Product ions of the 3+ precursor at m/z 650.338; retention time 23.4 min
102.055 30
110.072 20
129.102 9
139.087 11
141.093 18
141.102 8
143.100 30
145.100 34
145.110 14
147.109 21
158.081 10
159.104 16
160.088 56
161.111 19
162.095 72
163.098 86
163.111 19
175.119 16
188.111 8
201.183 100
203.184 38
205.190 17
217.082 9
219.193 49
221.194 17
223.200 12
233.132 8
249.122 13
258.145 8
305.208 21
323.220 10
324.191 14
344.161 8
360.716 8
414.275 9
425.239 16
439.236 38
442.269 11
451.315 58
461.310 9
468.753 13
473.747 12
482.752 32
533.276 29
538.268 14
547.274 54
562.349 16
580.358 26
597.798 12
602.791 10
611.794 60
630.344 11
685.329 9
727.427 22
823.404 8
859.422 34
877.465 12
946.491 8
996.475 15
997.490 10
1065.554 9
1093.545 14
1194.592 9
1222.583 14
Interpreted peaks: [(451.315, "y1+"), (580.358, "y2+"), (727.427, "y3+"), (461.310, "b1+"), (324.191, "b3++"), (877.465, "b5+"), (439.236, "b5++"), (482.752, "b6++"), (1093.545, "b7+"), (547.274, "b7++"), (1222.583, "b8+"), (611.794, "b8++"), (685.329, "b9++"), (562.349, "y2-H2O+"), (630.344, "b3-NH3+"), (946.491, "b6-H2O+"), (473.747, "b6-H2O++"), (538.268, "b7-H2O++"), (602.791, "b8-H2O++"), (1194.592, "a8+"), (102.055, "imm. E")]
Leading candidate: [iTRAQ8plex]-RGETESEEFEK[iTRAQ8plex], high, 99%
Modifications: an iTRAQ 8-plex tag on the N-terminus and an iTRAQ 8-plex tag on K11; Formula: C69[13C]14H133N21[15N]2O30; Theoretical neutral mass: 1947.9999 Da; Bond coverage: 8 of 10; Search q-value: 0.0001; Protein's organism: Homo sapiens; Observed mass: 1947.992 Da

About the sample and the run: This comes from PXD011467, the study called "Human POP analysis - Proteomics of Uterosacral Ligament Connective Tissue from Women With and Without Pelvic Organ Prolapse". The sample derives from Homo sapiens. Conditions of this sample: material: uterosacral ligament connective tissue. Enzyme used for proteolysis: trypsin. Measurements were performed with Q Exactive as the instrument.